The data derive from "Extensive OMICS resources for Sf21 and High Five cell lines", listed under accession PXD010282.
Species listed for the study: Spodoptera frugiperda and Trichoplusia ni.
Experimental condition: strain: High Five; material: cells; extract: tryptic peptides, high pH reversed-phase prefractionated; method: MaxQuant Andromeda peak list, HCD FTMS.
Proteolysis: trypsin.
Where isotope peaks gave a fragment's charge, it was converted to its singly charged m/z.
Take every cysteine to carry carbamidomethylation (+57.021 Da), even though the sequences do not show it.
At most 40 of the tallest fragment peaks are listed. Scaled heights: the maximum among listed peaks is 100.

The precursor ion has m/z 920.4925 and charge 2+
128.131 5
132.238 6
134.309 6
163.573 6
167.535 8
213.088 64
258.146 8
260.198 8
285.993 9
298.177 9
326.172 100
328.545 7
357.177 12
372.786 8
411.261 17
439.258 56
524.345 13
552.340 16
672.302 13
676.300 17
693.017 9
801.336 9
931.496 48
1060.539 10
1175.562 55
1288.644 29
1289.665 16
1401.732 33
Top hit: PDLLLLDEPTNMLDIK 99%
Theoretical neutral mass: 1838.9700 Da | Precursor mass error: +0.3 ppm | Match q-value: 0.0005 | Precursor neutral mass: 1838.970 Da
Fragment ions: y_2 (260.198) | y_8 (931.496) | y_9 (1060.539) | y_10 (1175.562) | y_11 (1288.644) | y_12 (1401.732) | b_2 (213.088) | b_3 (326.172) | b_4 (439.258) | b_5 (552.340) | a_3 (298.177) | a_4 (411.261) | a_5 (524.345) | internal PTNMLD (672.302)